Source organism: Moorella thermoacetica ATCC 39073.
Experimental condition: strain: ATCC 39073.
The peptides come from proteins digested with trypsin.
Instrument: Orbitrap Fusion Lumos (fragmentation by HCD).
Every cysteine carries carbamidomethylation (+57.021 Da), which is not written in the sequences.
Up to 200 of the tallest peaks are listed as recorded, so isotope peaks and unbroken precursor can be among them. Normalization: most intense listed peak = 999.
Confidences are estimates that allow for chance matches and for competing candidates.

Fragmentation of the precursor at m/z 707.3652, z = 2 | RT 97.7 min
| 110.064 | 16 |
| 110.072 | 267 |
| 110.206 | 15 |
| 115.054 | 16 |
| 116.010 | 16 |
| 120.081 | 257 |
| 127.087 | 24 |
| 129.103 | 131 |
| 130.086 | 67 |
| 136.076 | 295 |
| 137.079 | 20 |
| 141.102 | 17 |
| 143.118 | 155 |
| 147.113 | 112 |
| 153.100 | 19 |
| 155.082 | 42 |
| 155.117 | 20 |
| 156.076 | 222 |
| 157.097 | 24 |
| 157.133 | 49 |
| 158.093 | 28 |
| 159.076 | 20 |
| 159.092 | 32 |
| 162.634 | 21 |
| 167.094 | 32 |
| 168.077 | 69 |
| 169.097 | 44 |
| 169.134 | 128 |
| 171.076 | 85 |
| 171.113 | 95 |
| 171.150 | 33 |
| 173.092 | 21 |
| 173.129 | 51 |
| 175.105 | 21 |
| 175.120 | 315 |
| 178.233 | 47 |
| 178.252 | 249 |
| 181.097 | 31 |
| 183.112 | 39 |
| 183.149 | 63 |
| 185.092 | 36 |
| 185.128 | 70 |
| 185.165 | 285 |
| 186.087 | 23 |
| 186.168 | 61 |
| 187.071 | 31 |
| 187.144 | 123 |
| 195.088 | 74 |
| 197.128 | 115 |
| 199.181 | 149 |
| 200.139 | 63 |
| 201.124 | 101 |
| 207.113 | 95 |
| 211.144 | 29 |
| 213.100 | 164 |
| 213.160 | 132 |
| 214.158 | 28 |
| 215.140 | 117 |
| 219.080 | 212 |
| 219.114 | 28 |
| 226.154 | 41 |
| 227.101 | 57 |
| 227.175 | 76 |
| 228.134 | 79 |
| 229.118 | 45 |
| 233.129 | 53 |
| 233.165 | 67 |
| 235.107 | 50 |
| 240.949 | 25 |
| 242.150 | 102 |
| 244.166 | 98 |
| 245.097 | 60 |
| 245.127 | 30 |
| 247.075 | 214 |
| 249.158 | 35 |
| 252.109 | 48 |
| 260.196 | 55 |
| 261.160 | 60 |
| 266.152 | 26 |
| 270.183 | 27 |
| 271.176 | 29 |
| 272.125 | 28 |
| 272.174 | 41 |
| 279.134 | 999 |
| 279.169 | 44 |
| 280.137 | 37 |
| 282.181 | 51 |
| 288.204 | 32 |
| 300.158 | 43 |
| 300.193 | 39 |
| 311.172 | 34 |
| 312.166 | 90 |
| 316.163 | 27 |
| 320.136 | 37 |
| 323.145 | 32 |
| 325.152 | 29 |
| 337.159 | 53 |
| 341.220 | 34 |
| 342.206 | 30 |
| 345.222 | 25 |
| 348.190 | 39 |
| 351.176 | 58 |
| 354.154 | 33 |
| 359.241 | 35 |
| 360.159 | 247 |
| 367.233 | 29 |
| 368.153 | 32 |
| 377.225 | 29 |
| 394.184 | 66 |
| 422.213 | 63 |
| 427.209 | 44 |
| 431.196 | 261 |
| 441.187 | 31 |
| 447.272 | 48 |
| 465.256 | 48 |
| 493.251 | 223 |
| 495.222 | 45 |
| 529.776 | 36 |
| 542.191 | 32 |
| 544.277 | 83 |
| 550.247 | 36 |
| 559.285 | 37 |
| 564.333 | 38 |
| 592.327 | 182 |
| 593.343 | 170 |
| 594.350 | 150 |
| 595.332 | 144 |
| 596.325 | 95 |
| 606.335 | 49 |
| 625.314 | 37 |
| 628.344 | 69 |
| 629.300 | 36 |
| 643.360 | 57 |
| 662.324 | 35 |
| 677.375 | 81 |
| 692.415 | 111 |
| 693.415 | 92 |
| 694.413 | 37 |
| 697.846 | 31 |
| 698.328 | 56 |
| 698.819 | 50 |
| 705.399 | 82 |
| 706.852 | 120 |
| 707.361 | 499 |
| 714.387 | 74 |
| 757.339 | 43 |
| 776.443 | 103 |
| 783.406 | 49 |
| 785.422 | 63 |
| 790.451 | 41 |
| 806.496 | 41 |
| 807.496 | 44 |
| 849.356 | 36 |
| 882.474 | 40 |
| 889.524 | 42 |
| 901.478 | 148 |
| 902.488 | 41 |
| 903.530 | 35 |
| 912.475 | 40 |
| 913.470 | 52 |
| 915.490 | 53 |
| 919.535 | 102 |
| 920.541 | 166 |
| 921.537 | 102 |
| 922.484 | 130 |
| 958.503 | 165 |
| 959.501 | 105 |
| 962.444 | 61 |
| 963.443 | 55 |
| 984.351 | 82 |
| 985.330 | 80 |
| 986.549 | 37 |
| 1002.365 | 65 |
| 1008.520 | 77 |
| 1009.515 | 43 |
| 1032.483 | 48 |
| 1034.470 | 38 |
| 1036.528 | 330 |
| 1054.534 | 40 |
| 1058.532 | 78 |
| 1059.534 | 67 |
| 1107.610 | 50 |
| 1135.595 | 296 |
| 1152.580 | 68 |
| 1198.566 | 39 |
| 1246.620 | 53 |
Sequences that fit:
  DMLAIVAAHNVPY (firm)
Modifications: none | Calculated monoisotopic mass: 1412.7122 Da | Explained intensity: 29% | Cleavages seen: 9 of 12 | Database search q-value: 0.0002
Annotation: immonium H = 110.07; immonium Y = 136.08; immonium Y isotope = 137.08; a2 = 219.08; internal-VAA = 242.15; b2 = 247.08; y2 = 279.13; y2 isotope = 280.14; internal-NVP = 311.17; internal-AHN = 323.15; internal-HNV = 351.18; b3 = 360.16; internal-AAHN = 394.18; internal-AHNV = 422.21; y8-17(2+) = 427.21; b4 = 431.20; b5 = 544.28; y5 = 629.30; parent(2+) = 707.36; b7 = 714.39; b8 = 785.42; b9 = 922.48; b10 = 1036.53; b11 = 1135.60